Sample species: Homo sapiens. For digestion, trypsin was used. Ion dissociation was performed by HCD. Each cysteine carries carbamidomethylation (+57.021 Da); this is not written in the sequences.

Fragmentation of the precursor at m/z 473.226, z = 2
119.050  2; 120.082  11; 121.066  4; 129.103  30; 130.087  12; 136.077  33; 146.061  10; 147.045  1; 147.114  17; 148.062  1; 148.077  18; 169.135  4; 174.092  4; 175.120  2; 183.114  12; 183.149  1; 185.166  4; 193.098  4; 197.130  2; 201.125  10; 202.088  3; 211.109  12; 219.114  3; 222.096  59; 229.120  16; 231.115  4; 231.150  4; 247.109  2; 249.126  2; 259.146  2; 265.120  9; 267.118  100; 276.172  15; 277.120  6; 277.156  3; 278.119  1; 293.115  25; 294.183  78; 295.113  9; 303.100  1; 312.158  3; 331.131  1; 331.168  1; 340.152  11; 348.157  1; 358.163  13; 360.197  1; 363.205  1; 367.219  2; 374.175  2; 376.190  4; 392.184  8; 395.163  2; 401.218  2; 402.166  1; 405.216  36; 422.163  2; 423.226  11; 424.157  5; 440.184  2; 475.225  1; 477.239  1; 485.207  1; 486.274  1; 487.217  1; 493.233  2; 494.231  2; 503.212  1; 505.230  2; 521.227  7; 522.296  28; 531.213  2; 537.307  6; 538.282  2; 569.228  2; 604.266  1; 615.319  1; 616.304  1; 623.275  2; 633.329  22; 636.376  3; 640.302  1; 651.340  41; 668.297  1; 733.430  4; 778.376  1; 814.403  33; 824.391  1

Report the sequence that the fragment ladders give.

With a charge of 2+, the precursor at m/z 473.226 amounts to 944.437 Da as a neutral molecule.

The y ions, taken from the C-terminus, build up from water plus a proton (19.018):
y1 147.114: +128.096 = K
y2 294.183: +147.069 = F
y3 423.226: +129.043 = E
y4 522.296: +99.070 = V
y5 651.340: +129.044 = tentatively E
y6 814.403: +163.063 = Y
From the last y ion to the whole peptide (MH+): 131.04 = M

b ions, from the N-terminus, starting at a proton (1.007):
b2 295.113: +294.106 = a gap, perhaps F + M(+15.99), or M + Y
b3 424.157: +129.044 = tentatively E

Reading, N- to C-terminus: MY[gap 129.044]VEFK (unresolved stretches are given as masses).

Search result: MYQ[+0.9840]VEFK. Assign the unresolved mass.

Gap 129.044 -> Q[+0.9840] (129.043)
The peptide's calculated mass is 944.431 Da.

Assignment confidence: 99%
Peak assignments:
| m/z | ion |
|---|---|
| 267.118 | a2 |
| 294.183 | y2 |
| 651.340 | y5 |
| 405.216 | y3-H2O |
| 136.077 | Imm-Y |
| 814.403 | y6 |
| 129.103 | y1-H2O |
| 522.296 | y4 |
| 293.115 | internal YQ[+0.9840] |
| 633.329 | y5-H2O |
| 147.114 | y1 |
| 229.120 | internal Q[+0.9840]V |
| 276.172 | y2-H2O |
| 358.163 | internal Q[+0.9840]VE |
| 130.087 | y1-NH3 |
| 340.152 | internal Q[+0.9840]VE-H2O |
| 423.226 | y3 |
| 120.082 | Imm-F |
| 201.125 | internal Q[+0.9840]V-CO |
| 265.120 | internal YQ[+0.9840]-CO |
| 295.113 | b2 |
| 392.184 | internal YQ[+0.9840]V |
| 521.227 | internal YQ[+0.9840]VE |
| 277.120 | internal EF |
| 424.157 | b3 |
| 376.190 | internal VEF |
| 277.156 | y2-NH3 |
| 249.126 | internal EF-CO |
| 505.230 | internal Q[+0.9840]VEF |